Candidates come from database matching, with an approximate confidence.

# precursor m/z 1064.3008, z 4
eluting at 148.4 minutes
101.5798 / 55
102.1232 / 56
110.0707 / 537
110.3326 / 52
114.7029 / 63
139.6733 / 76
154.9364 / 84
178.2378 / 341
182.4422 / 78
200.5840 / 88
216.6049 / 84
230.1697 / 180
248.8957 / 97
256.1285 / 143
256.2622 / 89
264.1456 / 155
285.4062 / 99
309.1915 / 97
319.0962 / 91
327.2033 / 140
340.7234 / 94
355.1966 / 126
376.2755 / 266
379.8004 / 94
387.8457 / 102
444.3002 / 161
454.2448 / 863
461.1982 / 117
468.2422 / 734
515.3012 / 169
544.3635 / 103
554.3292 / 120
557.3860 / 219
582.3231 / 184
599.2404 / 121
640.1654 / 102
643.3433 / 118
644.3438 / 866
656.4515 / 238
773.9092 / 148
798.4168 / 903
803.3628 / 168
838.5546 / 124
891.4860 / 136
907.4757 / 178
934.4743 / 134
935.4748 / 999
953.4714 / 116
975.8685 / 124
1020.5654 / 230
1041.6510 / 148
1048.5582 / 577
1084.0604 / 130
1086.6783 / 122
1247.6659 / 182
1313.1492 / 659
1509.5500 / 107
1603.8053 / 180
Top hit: (tmt)-DGIEPGHIPGTVNIPFTDFLTQEGLEK(tmt)SPEEIC(cam)R - 90%
Modifications: a TMT 6/10/11-plex tag on the N-terminus, a TMT 6/10/11-plex tag on K27 and carbamidomethylation on C33
Chemical formula: C183[13C]8H299N45[15N]2O60S
Theoretical neutral mass: 4253.1720 Da
Precursor error: +0.5 ppm
Share of listed intensity explained: 59%
Cleavages seen: 9 of 33
Measured neutral mass: 4253.174 Da
Order not shown by the fragments: D1-I3, P5-G6, P9-I14, P15-E23, G24-E26, K27-S28, P29-R34
Matched peaks: {"803.3628": "y6", "1247.6659": "y8", "773.9092": "y11++", "1313.1492": "y20++", "1603.8053": "y26++", "515.3012": "b3", "644.3438": "b4", "798.4168": "b6", "935.4748": "b7", "468.2422": "b7++", "1048.5582": "b8", "643.3433": "b11-H2O++", "907.4757": "a7", "1020.5654": "a8", "256.1285": "internal-PGT", "327.2033": "internal-VNI", "355.1966": "internal-PGTV", "461.1982": "internal-PFTD", "582.3231": "internal-PGTVNI", "110.0707": "imm. H", "230.1697": "tag ion"}

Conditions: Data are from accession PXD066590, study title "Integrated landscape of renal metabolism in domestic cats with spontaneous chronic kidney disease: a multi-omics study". The biological source of the sample is Felis catus. Sample details: material: kidney cortex. For digestion, trypsin was used. The spectra were recorded on Orbitrap Fusion Lumos.